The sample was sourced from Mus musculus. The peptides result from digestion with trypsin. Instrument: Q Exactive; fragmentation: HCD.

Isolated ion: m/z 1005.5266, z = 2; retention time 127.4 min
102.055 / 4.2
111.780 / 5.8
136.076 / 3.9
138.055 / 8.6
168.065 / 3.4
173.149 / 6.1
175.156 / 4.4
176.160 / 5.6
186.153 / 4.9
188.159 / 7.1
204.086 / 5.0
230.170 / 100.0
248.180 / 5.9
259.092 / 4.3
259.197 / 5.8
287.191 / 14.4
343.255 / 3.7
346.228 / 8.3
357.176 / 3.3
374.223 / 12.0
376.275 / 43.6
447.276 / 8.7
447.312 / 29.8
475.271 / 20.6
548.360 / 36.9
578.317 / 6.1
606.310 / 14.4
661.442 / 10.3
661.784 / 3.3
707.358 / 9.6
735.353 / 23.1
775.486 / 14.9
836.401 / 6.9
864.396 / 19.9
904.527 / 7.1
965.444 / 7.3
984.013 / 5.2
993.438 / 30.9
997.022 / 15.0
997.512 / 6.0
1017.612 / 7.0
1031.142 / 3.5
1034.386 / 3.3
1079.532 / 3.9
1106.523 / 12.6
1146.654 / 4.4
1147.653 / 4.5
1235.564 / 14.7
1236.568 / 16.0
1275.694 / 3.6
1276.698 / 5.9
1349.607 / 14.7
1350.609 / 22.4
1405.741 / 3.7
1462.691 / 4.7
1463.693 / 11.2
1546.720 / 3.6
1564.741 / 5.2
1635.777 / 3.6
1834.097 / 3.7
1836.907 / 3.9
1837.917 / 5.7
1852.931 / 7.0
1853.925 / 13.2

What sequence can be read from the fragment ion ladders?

The precursor ion at m/z 1005.5266 carries charge 2+, so its neutral mass is 2009.039 Da.

The y-ion series, read from the C-terminus, with a start of 19.018 (water plus a proton):
y1 376.275: +357.257 = K(+229.16)
y2 447.312: +71.037 = A
y3 548.360: +101.048 = T
y4 661.442: +113.082 = L/I
y5 775.486: +114.044 = N
y6 904.527: +129.041 = E
y7 1017.612: +113.085 = L/I
y8 1146.654: +129.042 = E
y9 1275.694: +129.040 = E
Final y -> MH+: 734.35 = an unassigned stretch

b series, read from the N-terminus, starting from a proton (1.007):
b1 287.191: +286.184 = G with the terminal +229.16
b2 374.223: +87.032 = S
b3 475.271: +101.048 = T
b4 606.310: +131.039 = M
b5 735.353: +129.043 = E
b6 864.396: +129.043 = E
b7 993.438: +129.042 = E
b8 1106.523: +113.085 = L/I
b9 1235.564: +129.041 = E
b10 1349.607: +114.043 = N
b11 1462.691: +113.084 = L/I
The gap from the last b ion to the whole peptide (MH+, less water) is 529.34, which corresponds to an unassigned stretch

Calculated mass 2009.039 Da; matched peptide (+229.16)-GSTMEEELENITAK(+229.16). The mass differences alone cannot distinguish L from I.

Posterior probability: 0.99
Peak annotations:
mz,ion
376.275,y1
447.312,y2
548.360,y3
661.442,y4
775.486,y5
904.527,y6
1017.612,y7
1146.654,y8
1275.694,y9
287.191,b1
374.223,b2
475.271,b3
606.310,b4
735.353,b5
864.396,b6
993.438,b7
1106.523,b8
1235.564,b9
1349.607,b10
1462.691,b11
1546.720,b12-NH3
259.197,a1
346.228,a2
447.276,a3
578.317,a4
707.358,a5
836.401,a6
965.444,a7
259.092,internal EE
357.176,internal LEN
102.055,immonium E
230.170,tag ion
1147.653,y8 M+1
1236.568,b9 M+1
1350.609,b10 M+1